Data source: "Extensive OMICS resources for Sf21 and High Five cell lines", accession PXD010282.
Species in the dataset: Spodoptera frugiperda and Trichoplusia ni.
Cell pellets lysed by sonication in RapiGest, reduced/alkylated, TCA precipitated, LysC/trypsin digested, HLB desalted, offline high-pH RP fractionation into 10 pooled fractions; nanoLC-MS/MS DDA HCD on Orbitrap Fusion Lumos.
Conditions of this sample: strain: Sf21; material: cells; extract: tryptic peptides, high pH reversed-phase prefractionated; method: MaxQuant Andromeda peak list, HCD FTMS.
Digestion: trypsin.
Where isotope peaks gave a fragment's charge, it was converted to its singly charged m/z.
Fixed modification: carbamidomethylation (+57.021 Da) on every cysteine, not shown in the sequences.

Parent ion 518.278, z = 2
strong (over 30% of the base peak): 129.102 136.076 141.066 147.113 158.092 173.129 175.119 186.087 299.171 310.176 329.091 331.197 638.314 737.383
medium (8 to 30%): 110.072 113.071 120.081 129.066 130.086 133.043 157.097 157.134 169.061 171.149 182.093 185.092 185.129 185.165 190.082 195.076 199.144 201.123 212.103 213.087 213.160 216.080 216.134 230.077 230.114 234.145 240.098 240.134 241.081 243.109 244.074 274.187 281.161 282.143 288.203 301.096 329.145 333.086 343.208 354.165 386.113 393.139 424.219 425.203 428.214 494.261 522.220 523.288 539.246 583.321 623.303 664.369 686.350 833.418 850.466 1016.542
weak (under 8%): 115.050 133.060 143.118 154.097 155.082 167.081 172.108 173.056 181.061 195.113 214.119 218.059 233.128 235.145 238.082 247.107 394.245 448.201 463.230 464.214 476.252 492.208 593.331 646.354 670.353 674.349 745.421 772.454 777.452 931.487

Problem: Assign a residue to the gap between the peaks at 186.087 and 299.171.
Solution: The gap equals 113.084 and corresponds to leucine or isoleucine (L/I), which has a residue mass of 113.084.

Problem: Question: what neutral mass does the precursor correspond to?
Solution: 1034.541 Da. Working: subtract the proton mass 1.00728 from the m/z, then multiply by 2.

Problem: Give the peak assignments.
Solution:
mz,ion
147.113,y1
310.176,y2
425.203,y3
539.246,y4
638.314,y5
737.383,y6
850.466,y7
186.087,b2
299.171,b3
129.102,y1-H2O
130.086,y1-NH3
522.220,y4-NH3
169.061,b2-NH3
281.161,b3-H2O
282.143,b3-NH3
158.092,a2
329.145,int(VND)
393.139,int(NDY)
428.214,int(VVND)
492.208,int(VNDY)
136.076,imm Y

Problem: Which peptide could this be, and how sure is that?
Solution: NALVVNDYK, confident, 99%

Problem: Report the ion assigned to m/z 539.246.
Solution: Ion y4 is the peak at m/z 539.246: the last 4 residues (NDYK), charge 1+.

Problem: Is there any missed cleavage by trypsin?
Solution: The peptide contains none.

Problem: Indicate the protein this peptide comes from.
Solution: Golgin subfamily A member 2-like (LOC118273377, A0A2H1W370, Spodoptera frugiperda), residues 139 to 147.

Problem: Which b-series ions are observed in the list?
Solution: b2 and b3.